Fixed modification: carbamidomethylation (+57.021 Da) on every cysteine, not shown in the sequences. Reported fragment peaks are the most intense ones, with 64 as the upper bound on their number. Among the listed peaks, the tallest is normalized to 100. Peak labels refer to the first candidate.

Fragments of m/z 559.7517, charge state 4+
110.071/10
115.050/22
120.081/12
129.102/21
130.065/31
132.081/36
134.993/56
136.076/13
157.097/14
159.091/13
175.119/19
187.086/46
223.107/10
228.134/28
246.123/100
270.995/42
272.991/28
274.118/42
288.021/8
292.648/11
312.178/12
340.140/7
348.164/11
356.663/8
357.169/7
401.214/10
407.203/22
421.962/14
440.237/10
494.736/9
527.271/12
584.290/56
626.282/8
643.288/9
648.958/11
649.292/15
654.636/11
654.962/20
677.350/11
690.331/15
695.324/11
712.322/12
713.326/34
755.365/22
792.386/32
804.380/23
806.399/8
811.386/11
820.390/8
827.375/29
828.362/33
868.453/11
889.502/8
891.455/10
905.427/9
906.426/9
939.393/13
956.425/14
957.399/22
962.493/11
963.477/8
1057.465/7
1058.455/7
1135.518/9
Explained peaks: 175.12 y1, 312.18 y2, 440.24 y3, 527.27 y4, 584.29 y5, 292.65 y5++, 713.33 y6, 357.17 y6++, 828.36 y7, 957.40 y8, 1058.46 y9, 654.96 y16+++, 274.12 b2, 695.32 y6-H2O, 348.16 y6-H2O++, 939.39 y8-H2O, 246.12 a2, 407.20 internal-SYR, 110.07 H immonium, 136.08 Y immonium, 159.09 W immonium
Possible sequences:
  SWSYRPWNTTEN(deam)EGSQHR, probability 60%
  SWSYRPWN(deam)TTENEGSQHR, probability 25%
  SWSYRPWNTTENEGSQHR selected as M+1, probability 15%
Protein: Potassium voltage-gated channel subfamily V member 2 (KCNV2, Q8TDN2); Position in protein: 10-27; Species: Homo sapiens; Observed mass: 2234.978 Da

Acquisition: This one is from Homo sapiens. Cleaved with trypsin. Method used for fragmentation: HCD.